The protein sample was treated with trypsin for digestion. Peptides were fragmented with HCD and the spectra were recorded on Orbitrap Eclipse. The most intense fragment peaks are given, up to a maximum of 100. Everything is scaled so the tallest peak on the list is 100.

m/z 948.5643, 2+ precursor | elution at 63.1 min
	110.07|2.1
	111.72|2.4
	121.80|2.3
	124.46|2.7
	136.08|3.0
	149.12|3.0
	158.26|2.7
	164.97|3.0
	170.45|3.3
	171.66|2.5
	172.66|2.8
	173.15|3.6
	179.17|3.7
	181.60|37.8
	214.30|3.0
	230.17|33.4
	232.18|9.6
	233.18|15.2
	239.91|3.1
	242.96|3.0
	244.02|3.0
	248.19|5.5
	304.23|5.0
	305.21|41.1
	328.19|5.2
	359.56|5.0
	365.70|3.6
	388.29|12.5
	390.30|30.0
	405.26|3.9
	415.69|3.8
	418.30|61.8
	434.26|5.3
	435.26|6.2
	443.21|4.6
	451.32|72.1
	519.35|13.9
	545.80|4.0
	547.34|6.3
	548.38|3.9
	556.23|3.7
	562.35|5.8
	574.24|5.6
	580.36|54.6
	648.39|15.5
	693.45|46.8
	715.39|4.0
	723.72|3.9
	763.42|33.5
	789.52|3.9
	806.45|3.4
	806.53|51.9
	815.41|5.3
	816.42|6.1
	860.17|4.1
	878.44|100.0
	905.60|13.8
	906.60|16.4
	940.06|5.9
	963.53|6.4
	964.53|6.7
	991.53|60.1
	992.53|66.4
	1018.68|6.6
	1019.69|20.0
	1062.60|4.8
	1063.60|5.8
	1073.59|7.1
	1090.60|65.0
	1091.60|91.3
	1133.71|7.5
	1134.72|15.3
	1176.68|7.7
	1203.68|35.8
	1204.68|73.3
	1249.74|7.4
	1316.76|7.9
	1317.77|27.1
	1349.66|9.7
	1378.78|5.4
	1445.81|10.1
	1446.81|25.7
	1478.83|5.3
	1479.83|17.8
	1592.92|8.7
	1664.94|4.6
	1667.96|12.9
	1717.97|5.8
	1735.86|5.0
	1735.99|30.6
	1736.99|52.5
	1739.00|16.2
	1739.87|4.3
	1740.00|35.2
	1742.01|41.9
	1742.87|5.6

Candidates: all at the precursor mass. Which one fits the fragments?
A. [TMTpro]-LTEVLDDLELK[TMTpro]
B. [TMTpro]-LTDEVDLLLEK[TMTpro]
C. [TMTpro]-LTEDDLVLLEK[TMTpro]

Which one? C, [TMTpro]-LTEDDLVLLEK[TMTpro].

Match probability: 0.99
Assigned peaks: 305.21 -> cleaved tag; 328.19 -> int. DLV; 390.30 -> a1; 418.30 -> b1; 443.21 -> int. DDLV; 451.32 -> y1; 519.35 -> b2; 562.35 -> y2-H2O; 580.36 -> y2; 648.39 -> b3; 693.45 -> y3; 763.42 -> b4; 806.53 -> y4; 878.44 -> b5; 905.60 -> y5; 963.53 -> a6; 964.53 -> a6 M+1; 991.53 -> b6; 992.53 -> b6 M+1; 1018.68 -> y6; 1062.60 -> a7; 1063.60 -> a7 M+1; 1090.60 -> b7; 1133.71 -> y7; 1203.68 -> b8; 1316.76 -> b9; 1445.81 -> b10; 1478.83 -> y10